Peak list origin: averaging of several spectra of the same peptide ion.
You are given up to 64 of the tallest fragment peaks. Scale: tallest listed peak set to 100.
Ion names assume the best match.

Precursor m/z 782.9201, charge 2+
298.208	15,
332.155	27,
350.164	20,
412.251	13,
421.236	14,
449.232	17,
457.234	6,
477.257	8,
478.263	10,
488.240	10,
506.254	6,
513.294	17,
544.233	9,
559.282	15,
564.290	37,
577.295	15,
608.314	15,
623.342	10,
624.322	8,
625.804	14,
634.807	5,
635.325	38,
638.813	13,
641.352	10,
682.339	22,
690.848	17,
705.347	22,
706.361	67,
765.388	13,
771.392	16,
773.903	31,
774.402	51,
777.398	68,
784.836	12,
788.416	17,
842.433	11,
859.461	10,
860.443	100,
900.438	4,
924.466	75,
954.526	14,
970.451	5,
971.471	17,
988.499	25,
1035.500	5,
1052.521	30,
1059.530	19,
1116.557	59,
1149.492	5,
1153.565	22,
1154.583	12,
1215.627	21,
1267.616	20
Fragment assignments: 298.208 (b3); 412.251 (b4); 457.234 (LNTQ internal); 477.257 (y5); 513.294 (b5); 564.290 (y6); 577.295 (y12^2+); 623.342 (b6-18); 624.322 (b6-17); 625.804 (y13-17^2+); 635.325 (y7); 641.352 (b6); 682.339 (y14-17^2+); 690.848 (y14^2+); 706.361 (y8); 771.392 (b7-17); 773.903 (precursor-18^2+); 774.402 (precursor-17^2+); 777.398 (y9); 788.416 (b7); 842.433 (b8-17); 859.461 (b8); 924.466 (y10); 1035.500 (y11-17); 1052.521 (y11); 1153.565 (y12); 1154.583 (y12 M+1); 1267.616 (y13)
Peptide call: ALLNTQFAAASGTATK
Estimated probability: 99%
Modifications: none
Formula: C68H113N19O23
Calculated mass: 1563.8257 Da
Backbone bonds with an ion: 10 of 15

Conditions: The sample material stems from Zea mays. Fragmentation method: CID.